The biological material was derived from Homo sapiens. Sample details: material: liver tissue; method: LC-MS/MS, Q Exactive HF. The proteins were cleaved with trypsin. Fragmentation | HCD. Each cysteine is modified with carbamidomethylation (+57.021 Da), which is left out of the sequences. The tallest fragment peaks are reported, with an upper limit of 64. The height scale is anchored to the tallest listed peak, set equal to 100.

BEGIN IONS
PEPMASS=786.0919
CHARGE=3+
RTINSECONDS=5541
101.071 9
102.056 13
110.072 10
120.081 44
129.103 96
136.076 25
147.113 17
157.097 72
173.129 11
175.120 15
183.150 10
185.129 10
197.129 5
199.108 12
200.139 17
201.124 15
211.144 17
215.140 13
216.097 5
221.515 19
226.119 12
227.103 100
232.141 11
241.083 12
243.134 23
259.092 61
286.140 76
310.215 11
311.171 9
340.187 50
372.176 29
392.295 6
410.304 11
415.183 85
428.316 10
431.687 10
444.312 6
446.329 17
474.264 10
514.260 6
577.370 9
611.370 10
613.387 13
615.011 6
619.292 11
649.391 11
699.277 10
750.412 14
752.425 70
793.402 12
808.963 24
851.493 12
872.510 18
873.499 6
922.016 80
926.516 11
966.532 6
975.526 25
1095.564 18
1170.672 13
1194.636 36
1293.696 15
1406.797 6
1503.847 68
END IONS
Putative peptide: [Carbamyl]-IEEVPELPLVVEDKVEGYKK, probability 99%
Elemental formula: C107H174N24O35 | Precursor error: -1.5 ppm | Backbone bonds with an ion: 14 of 19 | Protein match: Large ribosomal subunit protein uL4 (RPL4, P36578) | Position in protein: 144-163 | Organism: Homo sapiens | Measured neutral mass: 2355.254 Da
Peak labels: imm. E 102.056 | a1 129.103 | imm. Y 136.076 | y1 147.113 | b1 157.097 | LP-CO internal 183.150 | VP internal 197.129 | PE-CO internal 199.108 | LP internal 211.144 | EL-CO internal 215.140 | PE internal 227.103 | EE-H2O internal 241.083 | EL internal 243.134 | EE internal 259.092 | b2 286.140 | PLV internal 310.215 | PEL internal 340.187 | b3 415.183 | b4 514.260 | PELPLV internal 649.391 | y13++ 752.425 | y14++ 808.963 | y7 851.493 | y15++ 873.499 | y16++ 922.016 | y8 966.532 | y9 1095.564 | y10 1194.636 | y11 1293.696 | y12 1406.797 | y13 1503.847